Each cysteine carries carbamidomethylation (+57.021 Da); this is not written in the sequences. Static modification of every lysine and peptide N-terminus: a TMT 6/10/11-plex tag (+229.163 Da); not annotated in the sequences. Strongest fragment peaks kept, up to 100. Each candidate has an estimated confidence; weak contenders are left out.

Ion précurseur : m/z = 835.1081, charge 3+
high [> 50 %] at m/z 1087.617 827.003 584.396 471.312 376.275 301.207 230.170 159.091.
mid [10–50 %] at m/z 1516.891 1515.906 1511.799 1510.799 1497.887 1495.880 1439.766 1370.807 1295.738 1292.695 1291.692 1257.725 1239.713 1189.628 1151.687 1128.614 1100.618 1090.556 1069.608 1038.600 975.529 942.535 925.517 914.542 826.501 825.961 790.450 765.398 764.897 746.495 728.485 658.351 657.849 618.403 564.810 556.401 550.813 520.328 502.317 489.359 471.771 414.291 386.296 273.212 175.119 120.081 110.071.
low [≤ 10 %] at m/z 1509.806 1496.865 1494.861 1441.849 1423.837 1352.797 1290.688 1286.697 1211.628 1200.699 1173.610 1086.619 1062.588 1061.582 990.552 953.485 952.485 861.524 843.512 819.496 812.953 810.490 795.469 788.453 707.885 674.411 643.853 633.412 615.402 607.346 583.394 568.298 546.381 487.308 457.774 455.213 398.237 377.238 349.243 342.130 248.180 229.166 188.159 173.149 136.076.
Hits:
  RGPSPAFWWVN[Deamidated]GQGDEIK, 0.99
Mods: deamidation on N11 | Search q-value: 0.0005 | Organism: Mus musculus | Observed mass: 2502.302 Da | Order not shown by the fragments: R1-A6, G12-Q13, G14-D15
Peak labels: 376.275 = y(1); 489.359 = y(2); 618.403 = y(3); 790.450 = y(5); 975.529 = y(7); 1090.556 = y(8); 1189.628 = y(9); 795.469 = b(6); 398.237 = b(6)++; 942.535 = b(7); 471.771 = b(7)++; 1128.614 = b(8); 564.810 = b(8)++; 657.849 = b(9)++; 764.897 = b(11)++; 914.542 = a(7); 1100.618 = a(8); 120.081 = immonium F; 159.091 = immonium W; 230.170 = intact tag; 658.351 = b(9)++ M+1; 765.398 = b(11)++ M+1

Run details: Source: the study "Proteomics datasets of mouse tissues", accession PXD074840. The sample was obtained from Mus musculus. Conditions of this sample: strain: C57BL/6N; sex: male and female mixed in TMT set. Digestion: trypsin. Tandem mass spectra were obtained on Orbitrap Exploris 240 by means of HCD fragmentation.